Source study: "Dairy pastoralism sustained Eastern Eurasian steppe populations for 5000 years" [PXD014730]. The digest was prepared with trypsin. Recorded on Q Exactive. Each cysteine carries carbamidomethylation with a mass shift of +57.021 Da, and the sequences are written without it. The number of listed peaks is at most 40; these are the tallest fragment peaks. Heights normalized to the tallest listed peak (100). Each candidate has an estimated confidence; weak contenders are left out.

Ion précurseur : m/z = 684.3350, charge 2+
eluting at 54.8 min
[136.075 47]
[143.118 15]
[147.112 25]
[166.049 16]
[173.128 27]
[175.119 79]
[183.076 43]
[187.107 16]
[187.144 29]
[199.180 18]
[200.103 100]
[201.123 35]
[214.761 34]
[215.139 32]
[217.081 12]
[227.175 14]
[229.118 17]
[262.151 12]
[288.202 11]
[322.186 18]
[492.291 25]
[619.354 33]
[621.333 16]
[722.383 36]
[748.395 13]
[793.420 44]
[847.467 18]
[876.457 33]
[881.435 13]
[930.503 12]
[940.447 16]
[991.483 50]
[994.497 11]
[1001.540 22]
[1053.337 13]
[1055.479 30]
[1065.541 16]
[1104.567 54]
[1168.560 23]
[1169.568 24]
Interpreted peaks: b2 = 200.103, y1 = 175.119, y10-CH4SO = 1104.567, y9-CH4SO = 991.483, y7 = 793.420, b2-NH3 = 183.076, y6 = 722.383, y8-CH4SO = 876.457, y9 = 1055.479, y4 = 492.291, y10 13C = 1169.568, y10 = 1168.560, y2 = 322.186, y5 = 621.333, y8 = 940.447
Likeliest peptide: AQLDM[Oxidation]ATEAVFR (0.99)
PTMs: oxidation on M5
Elemental formula: C58H94N16O20S
Calculated mass: 1366.6551 Da
Matched intensity: 54%
Cleavages seen: 9 of 11
Neutral mass: 1366.655 Da
Order taken from the database: A1-Q2, A9-V10